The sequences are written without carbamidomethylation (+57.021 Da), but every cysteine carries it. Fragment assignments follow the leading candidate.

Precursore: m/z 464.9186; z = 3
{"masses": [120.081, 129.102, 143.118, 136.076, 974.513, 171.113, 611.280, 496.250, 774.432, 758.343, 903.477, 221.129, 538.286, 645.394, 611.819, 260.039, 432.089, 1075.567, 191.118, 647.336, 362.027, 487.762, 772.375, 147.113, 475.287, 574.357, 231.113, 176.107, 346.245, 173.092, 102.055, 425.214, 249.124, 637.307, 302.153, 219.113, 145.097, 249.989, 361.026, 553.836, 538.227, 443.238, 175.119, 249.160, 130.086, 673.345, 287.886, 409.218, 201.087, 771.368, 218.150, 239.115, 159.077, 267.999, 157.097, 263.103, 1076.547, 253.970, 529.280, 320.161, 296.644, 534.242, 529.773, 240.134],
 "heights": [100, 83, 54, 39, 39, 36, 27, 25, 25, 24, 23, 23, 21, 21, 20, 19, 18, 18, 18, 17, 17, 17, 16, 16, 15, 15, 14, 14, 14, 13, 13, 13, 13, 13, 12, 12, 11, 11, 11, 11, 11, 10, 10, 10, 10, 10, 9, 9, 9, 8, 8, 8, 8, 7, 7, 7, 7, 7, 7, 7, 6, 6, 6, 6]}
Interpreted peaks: y_1 (147.113) | y_2 (218.150) | y_3 (346.245) | y_4 (475.287) | y_5 (574.357) | y_6 (645.394) | y_7 (774.432) | y_8 (903.477) | y_9 (974.513) | y_9^2 (487.762) | y_10 (1075.567) | y_10^2 (538.286) | y_11^2 (611.819) | y_12^2 (647.336) | b_2 (171.113) | y_1-H2O (129.102) | y_1-NH3 (130.086) | y_8-H2O^2 (443.238) | y_10-H2O^2 (529.280) | y_10-NH3^2 (529.773) | a_2 (143.118) | int(TA-CO) (145.097) | int(TA) (173.092) | int(AF-CO) (191.118) | int(AE) (201.087) | int(AF) (219.113) | int(FT-CO) (221.129) | int(FT-H2O) (231.113) | int(FT) (249.124) | int(AFT) (320.161) | E immonium (102.055) | F immonium (120.081)
Candidates, best first: {"VAFTAEEAVEKAK": "99%"}
Molecular formula: C62H101N15O21; Calculated monoisotopic mass: 1391.7296 Da; Backbone bonds with an ion: 12 of 12; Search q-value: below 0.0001; Protein: Succinate--CoA ligase [ADP-forming] subunit beta (sucC, P66871); Position in protein: 24-36; Species: Staphylococcus aureus; Neutral mass: 1391.734 Da
Probable second peptide in the scan: THNQGVFDAYSR (3+), giving y_1 (175.119) | b_2 (239.115) | y_3 (425.214) | y_4 (496.250) | y_5 (611.280) | b_6 (637.307) | y_6 (758.343)

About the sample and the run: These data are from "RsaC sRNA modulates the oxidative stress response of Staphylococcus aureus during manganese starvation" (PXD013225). Sample species: Staphylococcus aureus. Sample conditions: material: cytoplasmic proteins; method: label-free nanoLC-MS/MS. Digest: trypsin.